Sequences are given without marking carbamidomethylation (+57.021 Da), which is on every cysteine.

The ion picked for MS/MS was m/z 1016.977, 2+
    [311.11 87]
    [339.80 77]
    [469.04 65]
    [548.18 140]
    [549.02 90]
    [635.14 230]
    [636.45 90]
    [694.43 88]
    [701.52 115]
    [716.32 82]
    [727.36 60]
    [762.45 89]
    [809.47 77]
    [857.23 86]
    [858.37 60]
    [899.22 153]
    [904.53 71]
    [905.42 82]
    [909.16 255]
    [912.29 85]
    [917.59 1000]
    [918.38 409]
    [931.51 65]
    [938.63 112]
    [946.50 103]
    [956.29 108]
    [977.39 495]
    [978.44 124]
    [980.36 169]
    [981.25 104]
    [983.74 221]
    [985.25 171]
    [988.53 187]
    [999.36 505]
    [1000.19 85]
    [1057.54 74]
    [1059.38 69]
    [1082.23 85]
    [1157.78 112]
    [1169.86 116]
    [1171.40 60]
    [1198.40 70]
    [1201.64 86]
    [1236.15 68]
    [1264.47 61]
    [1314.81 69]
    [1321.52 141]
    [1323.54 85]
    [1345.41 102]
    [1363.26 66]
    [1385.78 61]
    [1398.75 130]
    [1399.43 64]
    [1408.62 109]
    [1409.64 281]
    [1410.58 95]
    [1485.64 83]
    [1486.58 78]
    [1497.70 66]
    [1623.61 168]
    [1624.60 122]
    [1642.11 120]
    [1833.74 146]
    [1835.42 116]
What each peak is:
548.18	y4
635.14	y5 +S
977.39	y8 +LND
1264.47	y11 +GMV
1321.52	y12 +G
1408.62	y13 +S
1623.61	y15 +QS
1833.74	y17 +PI
917.59	y17++
1398.75	b14
1485.64	b15 +S
1059.38	y9-NH3
694.43	b7-H2O
809.47	b9-NH3
978.44	y8 M+1
1486.58	b15 M+1
1624.60	y15 M+1
Best hit: AQPIQSSGGMVLNDSPM[Oxidation]ER [0.99]
Mods: oxidation on M17; Molecular formula: C82H137N25O31S2; Explained intensity: 37%; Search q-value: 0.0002; Protein: Uncharacterized protein (KP509_01G125600, A0A8T2VQF1); Organism: Ceratopteris richardii; Precursor neutral mass: 2031.939 Da; Order not fixed by the main ion series: A1-Q2, P3-I4, Q5-S6, G9-V11, L12-D14, P16-R19

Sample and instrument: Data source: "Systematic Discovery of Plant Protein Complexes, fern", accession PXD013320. Source species: Ceratopteris richardii. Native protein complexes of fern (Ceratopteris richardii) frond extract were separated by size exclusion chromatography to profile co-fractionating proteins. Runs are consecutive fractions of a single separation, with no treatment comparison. Proteolysis was carried out with trypsin. MS/MS acquired on Orbitrap Fusion. MS2 resolution: low (0.5 m/z tolerance).